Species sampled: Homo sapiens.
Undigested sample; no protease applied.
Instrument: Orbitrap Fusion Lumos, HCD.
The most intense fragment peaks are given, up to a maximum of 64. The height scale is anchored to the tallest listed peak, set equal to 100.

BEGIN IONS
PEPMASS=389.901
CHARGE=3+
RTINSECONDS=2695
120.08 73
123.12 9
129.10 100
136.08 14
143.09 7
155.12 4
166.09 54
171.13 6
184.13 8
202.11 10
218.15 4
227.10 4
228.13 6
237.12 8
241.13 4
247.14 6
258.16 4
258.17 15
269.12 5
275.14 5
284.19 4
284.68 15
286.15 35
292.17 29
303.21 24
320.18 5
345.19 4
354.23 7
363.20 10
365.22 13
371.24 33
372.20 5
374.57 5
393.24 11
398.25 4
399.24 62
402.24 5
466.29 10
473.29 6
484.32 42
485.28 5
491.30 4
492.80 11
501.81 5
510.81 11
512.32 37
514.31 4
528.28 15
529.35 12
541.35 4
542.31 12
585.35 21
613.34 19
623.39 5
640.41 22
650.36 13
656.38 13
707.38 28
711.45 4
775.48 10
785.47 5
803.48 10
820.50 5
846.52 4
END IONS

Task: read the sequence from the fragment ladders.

The 3+ precursor ion, m/z 389.901, has neutral mass 1166.681 Da.

y-ion series, C-terminus onward, starting at 19.018 (water plus a proton):
y1 166.09: +147.07 = F
y2 237.12: +71.03 = A
y3 365.22: +128.10 = K
y4 528.28: +163.06 = Y
y5 656.38: +128.10 = K
Taking the last y ion from MH+ leaves 511.31 = a stretch that the mass alone does not identify

In the b series, reading runs from the N-terminus and begins at a proton (1.007):
b2 286.15: +285.14 = a gap (could be E + R, or V + W, in either order)
b3 399.24: +113.09 = L/I
b4 512.32: +113.08 = L/I
b5 640.41: +128.09 = K
b6 803.48: +163.07 = Y
Last b ion to whole peptide (MH+, less water): 346.20 = a stretch that the mass alone does not identify

So far the sequence reads [gap 285.14]LLKYKAF, with masses in place of the unread parts. L is written for L/I.

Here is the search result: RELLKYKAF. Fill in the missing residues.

285.14 = RE (calculated 285.144)
Its calculated mass is 1166.681 Da, and the precursor gives 1166.681.

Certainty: 99%
Explained peaks: {"Imm-F": 120.08, "Imm-Y": 136.08, "y1": 166.09, "y2": 237.12, "a2": 258.16, "b2-NH3": 269.12, "b2": 286.15, "internal-KY": 292.17, "y5-NH3++": 320.18, "internal-YKA": 363.20, "y3": 365.22, "a3": 371.24, "b6-H2O++": 393.24, "b3": 399.24, "b6++": 402.24, "b7++": 466.29, "a4": 484.32, "internal-KYKA": 491.30, "b8-H2O++": 492.80, "b8++": 501.81, "b4": 512.32, "y4": 528.28, "b5-NH3": 623.39, "b5": 640.41, "y5": 656.38, "a6": 775.48, "b6-H2O": 785.47, "b6": 803.48}